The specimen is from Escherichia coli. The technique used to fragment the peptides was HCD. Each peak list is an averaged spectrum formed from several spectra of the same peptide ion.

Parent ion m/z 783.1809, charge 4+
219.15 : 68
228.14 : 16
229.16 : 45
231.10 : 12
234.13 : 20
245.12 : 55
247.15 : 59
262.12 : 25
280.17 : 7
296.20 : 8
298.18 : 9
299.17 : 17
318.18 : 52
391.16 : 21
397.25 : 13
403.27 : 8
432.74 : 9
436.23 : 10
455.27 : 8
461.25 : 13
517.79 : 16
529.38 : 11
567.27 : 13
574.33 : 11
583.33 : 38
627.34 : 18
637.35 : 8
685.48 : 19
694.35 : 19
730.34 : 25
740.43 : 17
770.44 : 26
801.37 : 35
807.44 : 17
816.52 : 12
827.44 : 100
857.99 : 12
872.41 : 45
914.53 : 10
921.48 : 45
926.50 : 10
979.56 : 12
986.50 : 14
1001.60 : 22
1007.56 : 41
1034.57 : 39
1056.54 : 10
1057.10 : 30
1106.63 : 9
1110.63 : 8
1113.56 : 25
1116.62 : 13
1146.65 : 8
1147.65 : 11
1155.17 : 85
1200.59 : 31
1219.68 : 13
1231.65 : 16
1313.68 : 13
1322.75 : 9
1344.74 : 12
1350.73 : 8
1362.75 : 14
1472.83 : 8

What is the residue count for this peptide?
Residues: 28.

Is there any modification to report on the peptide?
No reportable modification.

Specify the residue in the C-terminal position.
Arginine (R)

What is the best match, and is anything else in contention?
FVAINFEPVVGEILEKIDDGQMGVILKR
Posterior probability: 0.99
Alternatives: n/a

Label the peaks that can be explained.
1155.17 y21²⁺ | 219.15 a2 | 247.15 b2 | 318.18 b3 | 1007.56 b18²⁺ | 1057.10 y19²⁺ | 770.44 y21³⁺ | 262.12 internal NF | 1001.60 y9 | 391.16 internal NFE | 234.13 internal NF-CO | 685.48 y6 | 299.17 internal AIN | 228.14 internal IN | 1231.65 y11 | 1219.68 y22²⁺ | 1116.62 b10 | 1344.74 y12 | 816.52 y7 | 857.99 y15²⁺ | 529.38 y4 | 914.53 y16²⁺ | 1106.63 y20²⁺ | 1146.65 y21-NH3²⁺ | 1472.83 y13 | 296.20 internal PVV

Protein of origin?
tRNA sulfurtransferase (thiI, P77718), residues 239 to 266.

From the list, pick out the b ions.
b2, b3, b10 and b18.

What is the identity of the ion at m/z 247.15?
The peak at m/z 247.15 comes from b2, that is, the first 2 residues (FV), charge 1+.

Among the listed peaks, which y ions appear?
y4, y6, y7, y9, y11, y12, y13, y15, y16, y19, y20, y21 and y22.